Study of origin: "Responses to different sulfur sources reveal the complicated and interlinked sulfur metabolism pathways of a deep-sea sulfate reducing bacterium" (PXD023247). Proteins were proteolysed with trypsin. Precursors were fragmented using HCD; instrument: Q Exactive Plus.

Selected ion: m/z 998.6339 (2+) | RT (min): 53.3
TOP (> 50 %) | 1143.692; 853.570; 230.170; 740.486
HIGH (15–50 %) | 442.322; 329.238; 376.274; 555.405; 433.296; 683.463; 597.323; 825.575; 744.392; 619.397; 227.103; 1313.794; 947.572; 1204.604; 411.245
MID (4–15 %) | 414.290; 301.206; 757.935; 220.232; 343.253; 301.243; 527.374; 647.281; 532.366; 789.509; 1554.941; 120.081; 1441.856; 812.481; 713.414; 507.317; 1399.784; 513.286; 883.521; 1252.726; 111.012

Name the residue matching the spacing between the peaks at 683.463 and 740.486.
For a gap of 57.023, the match is glycine (G), with residue mass 57.021.

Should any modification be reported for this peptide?
Yes, record a TMT 6/10/11-plex tag on the N-terminus and a TMT 6/10/11-plex tag on K16.

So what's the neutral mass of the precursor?
The expression (m/z − 1.00728) × 2 evaluates to 1995.253 Da.

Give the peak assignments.
376.274 -> y1 +K(tmt), 433.296 -> y2 +G, 532.366 -> y3 +V, 619.397 -> y4 +S, 789.509 -> y6 +GI, 947.572 -> y8 +SA, 1143.692 -> y10 +PV, 1313.794 -> y12 +GI, 1441.856 -> y13 +Q, 1554.941 -> y14 +L, 329.238 -> b1 +(tmt)-V, 442.322 -> b2 +I, 555.405 -> b3 +L, 683.463 -> b4 +Q, 740.486 -> b5 +G, 853.570 -> b6 +I, 301.243 -> a1, 825.575 -> a6, 230.170 -> intact tag

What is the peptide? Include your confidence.
(tmt)-VILQGIPVSAGISVGK(tmt)
Confidence: 99%
Alternatives: none close

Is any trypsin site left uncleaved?
None were missed.

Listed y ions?
y1, y2, y3, y4, y6, y8, y10, y12, y13 and y14.